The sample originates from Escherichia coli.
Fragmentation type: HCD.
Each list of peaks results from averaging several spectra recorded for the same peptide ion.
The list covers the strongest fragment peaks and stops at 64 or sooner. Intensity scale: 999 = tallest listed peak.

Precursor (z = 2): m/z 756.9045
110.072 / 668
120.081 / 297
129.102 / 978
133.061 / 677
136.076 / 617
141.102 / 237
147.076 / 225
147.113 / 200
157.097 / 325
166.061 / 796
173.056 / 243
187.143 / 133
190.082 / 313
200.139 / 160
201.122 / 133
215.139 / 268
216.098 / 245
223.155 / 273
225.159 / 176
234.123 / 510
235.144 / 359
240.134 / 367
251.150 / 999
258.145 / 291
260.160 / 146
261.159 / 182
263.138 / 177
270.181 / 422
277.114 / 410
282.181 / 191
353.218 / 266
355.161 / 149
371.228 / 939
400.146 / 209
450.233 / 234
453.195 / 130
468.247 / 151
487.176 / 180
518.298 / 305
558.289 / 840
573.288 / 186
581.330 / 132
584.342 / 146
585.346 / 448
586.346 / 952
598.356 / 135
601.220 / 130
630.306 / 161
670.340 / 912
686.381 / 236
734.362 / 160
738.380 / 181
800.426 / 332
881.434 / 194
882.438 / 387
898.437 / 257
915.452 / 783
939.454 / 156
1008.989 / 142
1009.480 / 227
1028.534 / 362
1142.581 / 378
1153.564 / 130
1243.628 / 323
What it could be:
1. GVLTNIDNKPALSGN (0.99)
PTMs: none | Calculated mass: 1511.7944 Da | Explained intensity: 49% | Backbone bonds with an ion: 11 of 14 | Protein's organism: Escherichia coli
Annotation: 133.061 is y1, 190.082 is y2, 277.114 is y3, 558.289 is y6, 686.381 is y7, 800.426 is y8, 915.452 is y9, 1028.534 is y10, 1142.581 is y11, 1243.628 is y12, 157.097 is b2, 270.181 is b3, 371.228 is b4, 598.356 is b6, 173.056 is y2-NH3, 670.340 is y13-NH3 2+, 353.218 is b4-H2O, 468.247 is b5-NH3, 581.330 is b6-NH3, 129.102 is a2, 187.143 is internal LT-CO, 201.122 is internal LS, 215.139 is internal LT, 216.098 is internal TN, 240.134 is internal LSG-H2O, 258.145 is internal LSG, 282.181 is internal PAL